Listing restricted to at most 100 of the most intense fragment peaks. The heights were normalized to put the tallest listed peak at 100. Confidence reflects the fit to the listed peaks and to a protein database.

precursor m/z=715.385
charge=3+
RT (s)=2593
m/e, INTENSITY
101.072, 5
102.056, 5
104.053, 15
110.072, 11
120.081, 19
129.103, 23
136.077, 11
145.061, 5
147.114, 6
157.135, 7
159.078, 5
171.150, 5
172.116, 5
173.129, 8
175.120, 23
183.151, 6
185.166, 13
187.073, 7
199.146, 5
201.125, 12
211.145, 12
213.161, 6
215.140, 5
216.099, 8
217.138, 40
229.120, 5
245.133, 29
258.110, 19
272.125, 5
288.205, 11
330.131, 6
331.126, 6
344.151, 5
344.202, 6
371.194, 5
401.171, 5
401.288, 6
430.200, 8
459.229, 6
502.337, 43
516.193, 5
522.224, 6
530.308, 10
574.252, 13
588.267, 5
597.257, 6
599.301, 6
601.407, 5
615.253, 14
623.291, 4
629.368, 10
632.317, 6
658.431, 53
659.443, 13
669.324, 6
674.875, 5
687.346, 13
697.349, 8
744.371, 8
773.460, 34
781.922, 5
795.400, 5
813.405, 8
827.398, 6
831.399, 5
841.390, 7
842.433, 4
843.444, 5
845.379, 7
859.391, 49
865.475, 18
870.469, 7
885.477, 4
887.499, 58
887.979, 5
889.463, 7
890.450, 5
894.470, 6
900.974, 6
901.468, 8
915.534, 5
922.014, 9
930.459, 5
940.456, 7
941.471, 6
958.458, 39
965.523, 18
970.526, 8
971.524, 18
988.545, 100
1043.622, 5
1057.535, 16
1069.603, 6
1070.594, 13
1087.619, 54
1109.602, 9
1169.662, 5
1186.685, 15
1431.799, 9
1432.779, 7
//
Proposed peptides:
#1 MLVDDLGDVVVTNDGVTILR | almost certain
Elemental formula: C92H158N24O32S | Monoisotopic mass: 2143.1195 Da | Cleavages seen: 18 of 19 | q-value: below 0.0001 | Residues the ladder does not order: M1-L2
Peak identities: 175.120 y1; 288.205 y2; 401.288 y3; 502.337 y4; 601.407 y5; 658.431 y6; 773.460 y7; 887.499 y8; 988.545 y9; 1087.619 y10; 1186.685 y11; 900.974 y17++; 245.133 b2; 344.202 b3; 459.229 b4; 574.252 b5; 687.346 b6; 744.371 b7; 859.391 b8; 958.458 b9; 1057.535 b10; 870.469 y8-NH3; 970.526 y9-H2O; 971.524 y9-NH3; 1069.603 y10-H2O; 1070.594 y10-NH3; 1169.662 y11-NH3; 669.324 b6-H2O; 841.390 b8-H2O; 940.456 b9-H2O; 217.138 a2; 831.399 a8; 930.459 a9; 171.150 internal VV-CO; 173.129 internal VT-CO; 185.166 internal LV-CO; 199.146 internal VV; 201.125 internal VT; 213.161 internal LV; 215.140 internal TI; 216.099 internal TN; 229.120 internal DL; 272.125 internal GDV; 330.131 internal VDD; 331.126 internal TND; 371.194 internal GDVV; 401.171 internal DDLG; 104.053 imm M; 901.468 y17++ isotope

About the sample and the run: The study's record names Nitratidesulfovibrio vulgaris str. Hildenborough and Methanococcus maripaludis S2. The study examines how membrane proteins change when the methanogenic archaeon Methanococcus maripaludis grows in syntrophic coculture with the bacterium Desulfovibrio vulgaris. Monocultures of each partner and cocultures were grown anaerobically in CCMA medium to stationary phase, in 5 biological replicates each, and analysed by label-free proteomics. Sample details: material: whole cells; medium: CCMA medium, anaerobic, 37 °C; time: stationary phase. enzyme=trypsin. Data were collected with HCD fragmentation on Orbitrap Exploris 480.